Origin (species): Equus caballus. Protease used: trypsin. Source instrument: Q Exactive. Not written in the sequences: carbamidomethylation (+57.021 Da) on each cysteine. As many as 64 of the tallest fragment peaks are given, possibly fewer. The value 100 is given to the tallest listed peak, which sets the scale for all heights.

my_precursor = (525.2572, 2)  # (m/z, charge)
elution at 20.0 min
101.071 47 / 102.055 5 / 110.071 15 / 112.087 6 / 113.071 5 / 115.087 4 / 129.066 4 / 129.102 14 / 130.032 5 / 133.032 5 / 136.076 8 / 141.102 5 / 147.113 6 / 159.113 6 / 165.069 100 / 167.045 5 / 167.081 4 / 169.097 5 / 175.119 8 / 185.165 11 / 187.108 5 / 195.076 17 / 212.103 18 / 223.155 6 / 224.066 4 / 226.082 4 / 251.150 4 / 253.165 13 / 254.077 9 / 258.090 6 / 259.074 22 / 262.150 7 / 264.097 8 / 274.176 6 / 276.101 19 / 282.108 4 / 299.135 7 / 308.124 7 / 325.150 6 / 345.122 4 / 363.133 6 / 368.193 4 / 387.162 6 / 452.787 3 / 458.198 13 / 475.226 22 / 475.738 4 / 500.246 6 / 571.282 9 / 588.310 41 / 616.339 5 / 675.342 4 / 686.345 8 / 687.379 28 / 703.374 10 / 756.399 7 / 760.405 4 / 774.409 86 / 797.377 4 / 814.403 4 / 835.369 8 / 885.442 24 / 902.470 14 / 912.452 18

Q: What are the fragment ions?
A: 475.226 [y4], 588.310 [y5 +L], 687.379 [y6 +V], 774.409 [y7 +S], 902.470 [y8 +Q], 276.101 [b2 +M(ox)Q], 363.133 [b3 +S], 458.198 [y4-NH3], 571.282 [y5-NH3], 756.399 [y7-H2O], 885.442 [y8-NH3], 212.103 [b2-CH4SO], 258.090 [b2-H2O], 259.074 [b2-NH3], 299.135 [b3-CH4SO], 345.122 [b3-H2O], 101.071 [imm. Q], 112.087 [imm. R-NH3]

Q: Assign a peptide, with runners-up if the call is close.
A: M(ox)QSVLRDNA (very high, 99%)

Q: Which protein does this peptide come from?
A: Apolipoprotein A-IV (APOA4, F6RZ27), residues 167 to 175.

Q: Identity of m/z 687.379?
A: Peak m/z 687.379 -> y6: the last 6 residues (VLRDNA), charge 1+.

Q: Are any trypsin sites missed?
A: The chain stayed uncut after R6, which makes 1.